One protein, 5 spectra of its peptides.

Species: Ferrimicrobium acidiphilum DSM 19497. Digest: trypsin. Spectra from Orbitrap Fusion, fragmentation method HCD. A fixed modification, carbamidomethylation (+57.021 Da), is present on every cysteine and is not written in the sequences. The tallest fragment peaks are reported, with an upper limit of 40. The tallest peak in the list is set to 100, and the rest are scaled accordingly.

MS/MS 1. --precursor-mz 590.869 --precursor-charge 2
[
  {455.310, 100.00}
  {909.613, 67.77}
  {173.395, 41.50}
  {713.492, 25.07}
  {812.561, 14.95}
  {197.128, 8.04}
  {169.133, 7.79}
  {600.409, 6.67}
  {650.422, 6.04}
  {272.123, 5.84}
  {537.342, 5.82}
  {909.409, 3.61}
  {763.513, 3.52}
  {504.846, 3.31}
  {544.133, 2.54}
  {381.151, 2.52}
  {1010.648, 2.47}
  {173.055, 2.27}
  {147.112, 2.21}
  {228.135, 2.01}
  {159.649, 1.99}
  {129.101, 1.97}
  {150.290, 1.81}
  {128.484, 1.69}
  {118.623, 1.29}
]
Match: GDVPVLNIILK (confident)
Peak identities: y1-18 129.101, y1 147.112, internal VP-28 169.133, b2 173.055, internal VP 197.128, internal LN 228.135, b3 272.123, y8^2 455.310, y9^2 504.846, internal PVLNI 537.342, y5 600.409, internal PVLNII 650.422, y6 713.492, y7 812.561, y8 909.613

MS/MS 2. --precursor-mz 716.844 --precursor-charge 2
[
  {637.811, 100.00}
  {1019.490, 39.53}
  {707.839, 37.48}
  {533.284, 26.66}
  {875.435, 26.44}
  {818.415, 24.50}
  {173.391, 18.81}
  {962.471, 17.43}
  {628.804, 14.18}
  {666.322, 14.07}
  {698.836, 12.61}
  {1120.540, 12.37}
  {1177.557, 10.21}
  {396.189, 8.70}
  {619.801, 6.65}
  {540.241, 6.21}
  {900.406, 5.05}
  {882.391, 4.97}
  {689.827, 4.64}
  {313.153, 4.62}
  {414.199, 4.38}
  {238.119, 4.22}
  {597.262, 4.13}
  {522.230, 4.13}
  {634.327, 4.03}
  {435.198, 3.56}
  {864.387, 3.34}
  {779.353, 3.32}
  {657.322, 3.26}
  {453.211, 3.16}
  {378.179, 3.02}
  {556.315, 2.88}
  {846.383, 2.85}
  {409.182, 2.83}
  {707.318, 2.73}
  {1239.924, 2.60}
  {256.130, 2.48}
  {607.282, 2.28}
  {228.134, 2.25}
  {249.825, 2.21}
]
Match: TGPGTGSGPSTPGGFR (confident)
Peak identities: a3 228.134, b3-18 238.119, b3 256.130, b4 313.153, b5-18 396.189, b5 414.199, b6-18 453.211, y5 533.284, b7-18 540.241, b8-18 597.262, y14-18^2 628.804, y6 634.327, y14^2 637.811, y15-18^2 657.322, y15^2 666.322, precursor-18^2 707.839, y8 818.415, y9 875.435, b11-18 882.391, b11 900.406, y10 962.471, y11 1019.490, y12 1120.540, y13 1177.557

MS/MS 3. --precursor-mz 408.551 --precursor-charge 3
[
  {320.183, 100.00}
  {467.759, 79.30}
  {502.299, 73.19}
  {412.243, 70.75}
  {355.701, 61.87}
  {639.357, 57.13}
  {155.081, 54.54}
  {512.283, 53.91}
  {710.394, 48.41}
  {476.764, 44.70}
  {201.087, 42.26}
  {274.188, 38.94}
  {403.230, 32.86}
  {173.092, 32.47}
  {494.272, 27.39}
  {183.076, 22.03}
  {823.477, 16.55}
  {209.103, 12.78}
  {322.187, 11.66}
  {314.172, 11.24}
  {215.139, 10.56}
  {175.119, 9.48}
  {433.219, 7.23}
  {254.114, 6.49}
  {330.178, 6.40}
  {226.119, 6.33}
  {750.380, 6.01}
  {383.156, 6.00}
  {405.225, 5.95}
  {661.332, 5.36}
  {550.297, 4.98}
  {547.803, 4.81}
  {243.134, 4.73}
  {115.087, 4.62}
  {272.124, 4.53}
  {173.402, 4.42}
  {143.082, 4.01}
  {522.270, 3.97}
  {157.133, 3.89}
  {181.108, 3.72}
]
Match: EAAELAHVEVR (confident)
Peak identities: internal AA-28 115.087, internal AA 143.082, a2 173.092, y1 175.119, internal AH-28 181.108, b2-18 183.076, b2 201.087, internal AH 209.103, internal EL-28 215.139, internal EL 243.134, b3-18 254.114, b3 272.124, y2 274.188, internal AEL 314.172, y5^2 320.183, internal LAH 322.187, y6^2 355.701, b4-18 383.156, y3 403.230, y7^2 412.243, y8-18^2 467.759, y8^2 476.764, y4 502.299, y9^2 512.283, y10^2 547.803, y5 639.357, y6 710.394, y7 823.477

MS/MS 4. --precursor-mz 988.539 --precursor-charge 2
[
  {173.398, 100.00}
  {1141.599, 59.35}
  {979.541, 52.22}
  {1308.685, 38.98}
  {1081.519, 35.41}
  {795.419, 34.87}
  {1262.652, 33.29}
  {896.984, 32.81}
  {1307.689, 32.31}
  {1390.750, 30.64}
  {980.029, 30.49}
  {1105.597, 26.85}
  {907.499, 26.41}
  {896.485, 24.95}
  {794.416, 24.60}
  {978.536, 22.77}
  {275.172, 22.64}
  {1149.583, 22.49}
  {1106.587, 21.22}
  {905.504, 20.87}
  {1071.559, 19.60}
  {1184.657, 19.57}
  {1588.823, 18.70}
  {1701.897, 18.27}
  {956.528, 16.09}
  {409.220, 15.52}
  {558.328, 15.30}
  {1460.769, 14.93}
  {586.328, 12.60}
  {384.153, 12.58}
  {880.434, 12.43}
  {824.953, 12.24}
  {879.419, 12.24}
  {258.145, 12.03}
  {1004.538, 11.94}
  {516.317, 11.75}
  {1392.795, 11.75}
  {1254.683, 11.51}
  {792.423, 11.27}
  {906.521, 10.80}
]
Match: AIGSSGIKLEDLFEQIQK (confident)
Peak identities: y2-17 258.145, y2 275.172, y4 516.317, a7 558.328, b7 586.328, y6 792.423, y16^2 896.485, y16^2 13C 896.984, y7 905.504, b10 956.528, precursor-18^2 979.541, precursor-17^2 980.029, b11 1071.559, y9 1149.583, b12 1184.657, y10 1262.652, y11 1390.750, b14 1460.769, b15 1588.823, b16 1701.897

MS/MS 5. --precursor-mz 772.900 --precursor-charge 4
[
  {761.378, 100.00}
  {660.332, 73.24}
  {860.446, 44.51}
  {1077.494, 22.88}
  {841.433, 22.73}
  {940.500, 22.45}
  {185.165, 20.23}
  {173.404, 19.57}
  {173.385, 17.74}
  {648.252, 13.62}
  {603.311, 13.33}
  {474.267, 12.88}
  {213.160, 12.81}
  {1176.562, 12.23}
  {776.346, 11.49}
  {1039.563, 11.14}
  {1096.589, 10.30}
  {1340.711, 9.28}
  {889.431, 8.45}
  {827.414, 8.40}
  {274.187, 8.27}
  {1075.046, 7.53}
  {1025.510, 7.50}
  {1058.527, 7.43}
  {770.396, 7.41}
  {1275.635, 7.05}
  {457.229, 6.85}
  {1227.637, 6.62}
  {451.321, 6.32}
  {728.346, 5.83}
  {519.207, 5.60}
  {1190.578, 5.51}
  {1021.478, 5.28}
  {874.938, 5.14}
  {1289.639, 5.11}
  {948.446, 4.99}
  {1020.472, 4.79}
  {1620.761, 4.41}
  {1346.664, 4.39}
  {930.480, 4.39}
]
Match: VIEDIEAAVVGMLKPEYEEIVTGEAEVR (confident)
Peak identities: a2 185.165, b2 213.160, y2 274.187, b4 457.229, y4 474.267, internal PEYE 519.207, y5 603.311, internal PEYEE 648.252, y6 660.332, y7 761.378, b7 770.396, b8 841.433, y8 860.446, y15^2 874.938, b9 940.500, y18^2 1025.510, b10 1039.563, b19^2 1058.527, y19^2 1075.046, b11 1096.589, b12 1227.637, b13 1340.711, y14 1620.761

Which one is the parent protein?
Translation initiation factor IF-2 (infB, A0A0D8FYI4).

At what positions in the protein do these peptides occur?
TGPGTGSGPSTPGGFR (249-264), AIGSSGIKLEDLFEQIQK (697-714), GDVPVLNIILK (715-725), EAAELAHVEVR (787-797), VIEDIEAAVVGMLKPEYEEIVTGEAEVR (805-832).

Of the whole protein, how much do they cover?
84 of 919 residues (9%).